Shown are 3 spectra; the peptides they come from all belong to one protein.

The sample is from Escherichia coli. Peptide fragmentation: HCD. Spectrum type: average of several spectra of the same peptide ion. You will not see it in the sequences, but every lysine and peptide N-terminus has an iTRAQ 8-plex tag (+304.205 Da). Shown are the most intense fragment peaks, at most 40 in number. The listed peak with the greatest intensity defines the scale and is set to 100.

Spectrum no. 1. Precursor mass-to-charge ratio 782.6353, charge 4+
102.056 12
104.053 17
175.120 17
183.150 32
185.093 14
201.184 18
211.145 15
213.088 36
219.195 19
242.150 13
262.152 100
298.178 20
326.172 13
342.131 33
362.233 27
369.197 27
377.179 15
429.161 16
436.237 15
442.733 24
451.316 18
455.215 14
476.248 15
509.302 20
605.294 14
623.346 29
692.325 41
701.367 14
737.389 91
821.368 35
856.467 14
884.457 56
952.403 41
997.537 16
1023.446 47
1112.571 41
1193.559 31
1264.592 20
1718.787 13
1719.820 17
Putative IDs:
- GFNNFIDPISPDELAGLAMESEVDSR: very strong
Matched peaks: imm E 102.056, imm M 104.053, y1 175.120, int. PI-CO 183.150, int. SP 185.093, int. PI 211.145, int. DP 213.088, int. LAG 242.150, y2 262.152, int. PIS 298.178, int. IDP 326.172, int. PDE 342.131, b1 362.233, y3 377.179, int. SPDE 429.161, int. PDEL 455.215, y4 476.248, b2 509.302, y5 605.294, b3 623.346, y6 692.325, b4 737.389, y7 821.368, a5 856.467, b5 884.457, y8 952.403, b6 997.537, y9 1023.446, b7 1112.571, y11 1193.559, y12 1264.592, y16 1718.787

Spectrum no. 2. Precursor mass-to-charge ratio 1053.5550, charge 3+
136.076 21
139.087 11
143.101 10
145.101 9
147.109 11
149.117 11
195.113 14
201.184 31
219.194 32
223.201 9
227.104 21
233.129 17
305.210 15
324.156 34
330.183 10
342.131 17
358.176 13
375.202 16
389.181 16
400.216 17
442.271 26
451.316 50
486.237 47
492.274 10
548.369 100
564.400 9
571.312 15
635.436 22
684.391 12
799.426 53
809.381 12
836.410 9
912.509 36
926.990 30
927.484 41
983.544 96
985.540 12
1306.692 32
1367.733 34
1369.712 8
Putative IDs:
- HELDIAPPEPPYQPDEIYDALK: very strong
Matched peaks: imm Y 136.076, int. PP 195.113, int. PE 227.104, cleaved tag 305.210, int. PPE 324.156, int. PDE 342.131, int. PPY 358.176, int. PYQ 389.181, b4(2+) 400.216, b1 442.271, y1 451.316, int. PPYQ 486.237, b6(2+) 492.274, y2 564.400, b2 571.312, y3 635.436, b3 684.391, b4 799.426, b5 912.509, y13(2+) 926.990, y13(2+) 13C 927.484, b6 983.544, b9 1306.692, y9 1367.733

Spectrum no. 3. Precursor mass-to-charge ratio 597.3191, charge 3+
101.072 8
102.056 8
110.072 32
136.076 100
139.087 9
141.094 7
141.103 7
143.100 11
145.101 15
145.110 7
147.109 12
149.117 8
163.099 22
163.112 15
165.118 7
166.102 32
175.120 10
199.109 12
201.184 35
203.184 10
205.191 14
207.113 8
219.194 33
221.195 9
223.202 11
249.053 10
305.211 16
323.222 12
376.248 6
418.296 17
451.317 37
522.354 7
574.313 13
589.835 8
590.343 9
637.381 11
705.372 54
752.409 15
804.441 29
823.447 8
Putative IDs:
- IGDDVYAN(deam)GEK: very strong
Matched peaks: imm E 102.056, imm Y 136.076, cleaved tag 305.211, b1 418.296, y1 451.317, b3 590.343, y3 637.381, b4 705.372, y4 752.409, b5 804.441, y5 823.447

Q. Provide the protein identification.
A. Ribosomal protein uL16 3-hydroxylase (roxA, P27431).

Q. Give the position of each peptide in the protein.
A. GFNNFIDPISPDELAGLAMESEVDSR (27-52), HELDIAPPEPPYQPDEIYDALK (277-298), IGDDVYANGEK (314-324).

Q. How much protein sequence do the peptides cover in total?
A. Together they cover 59 out of 373 residues (16%).